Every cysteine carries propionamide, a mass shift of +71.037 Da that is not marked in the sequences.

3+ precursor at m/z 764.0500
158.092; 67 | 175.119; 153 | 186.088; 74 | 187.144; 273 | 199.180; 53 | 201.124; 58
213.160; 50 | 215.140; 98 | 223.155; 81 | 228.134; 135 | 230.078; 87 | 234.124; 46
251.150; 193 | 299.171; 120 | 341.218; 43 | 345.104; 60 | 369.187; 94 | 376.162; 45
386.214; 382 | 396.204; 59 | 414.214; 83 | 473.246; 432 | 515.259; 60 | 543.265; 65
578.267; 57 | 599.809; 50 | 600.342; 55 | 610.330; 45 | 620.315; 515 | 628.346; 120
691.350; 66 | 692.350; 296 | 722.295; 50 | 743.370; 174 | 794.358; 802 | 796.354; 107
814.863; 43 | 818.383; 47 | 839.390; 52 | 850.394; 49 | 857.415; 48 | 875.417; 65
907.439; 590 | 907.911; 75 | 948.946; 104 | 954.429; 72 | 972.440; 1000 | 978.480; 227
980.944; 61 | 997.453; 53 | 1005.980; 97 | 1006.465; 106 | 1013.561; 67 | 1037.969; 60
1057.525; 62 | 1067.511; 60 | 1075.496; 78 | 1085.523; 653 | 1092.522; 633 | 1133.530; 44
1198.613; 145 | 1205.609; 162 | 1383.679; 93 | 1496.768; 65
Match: HLYTLDGGDIINALCFSPNR, probability 99%
Monoisotopic mass: 2289.1212 Da | Explained intensity: 85% | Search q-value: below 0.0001 | From protein: Small ribosomal subunit protein RACK1 (RACK1, P63243) | Position in protein: 226-245 | Residues the ladder does not order: H1-L2, P18-N19
Peak identities:
158.092; 67 <y1-NH3> | 175.119; 153 <y1> | 186.088; 74 <int(NA)> | 187.144; 273 <int(TL-CO)> | 199.180; 53 <?> | 201.124; 58 <?>
213.160; 50 <?> | 215.140; 98 <int(TL)> | 223.155; 81 <a2> | 228.134; 135 <int(IN)> | 230.078; 87 <int(DGG)> | 234.124; 46 <?>
251.150; 193 <b2> | 299.171; 120 <int(INA)> | 341.218; 43 <int(IIN)> | 345.104; 60 <int(DGGD)> | 369.187; 94 <y3-NH3> | 376.162; 45 <?>
386.214; 382 <y3> | 396.204; 59 <b3-H2O> | 414.214; 83 <b3> | 473.246; 432 <y4> | 515.259; 60 <b4> | 543.265; 65 <b10^2>
578.267; 57 <?> | 599.809; 50 <b11^2> | 600.342; 55 <?> | 610.330; 45 <b5-H2O> | 620.315; 515 <y5> | 628.346; 120 <b5>
691.350; 66 <?> | 692.350; 296 <b13^2> | 722.295; 50 <?> | 743.370; 174 <b6> | 794.358; 802 <y6> | 796.354; 107 <?>
814.863; 43 <?> | 818.383; 47 <?> | 839.390; 52 <?> | 850.394; 49 <?> | 857.415; 48 <b8> | 875.417; 65 <?>
907.439; 590 <y7> | 907.911; 75 <?> | 948.946; 104 <?> | 954.429; 72 <b9-H2O> | 972.440; 1000 <b9> | 978.480; 227 <y8>
980.944; 61 <?> | 997.453; 53 <?> | 1005.980; 97 <?> | 1006.465; 106 <?> | 1013.561; 67 <?> | 1037.969; 60 <?>
1057.525; 62 <a10> | 1067.511; 60 <b10-H2O> | 1075.496; 78 <y9-NH3> | 1085.523; 653 <b10> | 1092.522; 633 <y9> | 1133.530; 44 <?>
1198.613; 145 <b11> | 1205.609; 162 <y10> | 1383.679; 93 <b13> | 1496.768; 65 <b14>

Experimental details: The sample is from Bos taurus. The sample: strain: German Holstein; material: kidney cortex and medulla; medium: total mixed ration, 15% crude protein. The proteins underwent trypsin digestion. Measured on Q Exactive HF.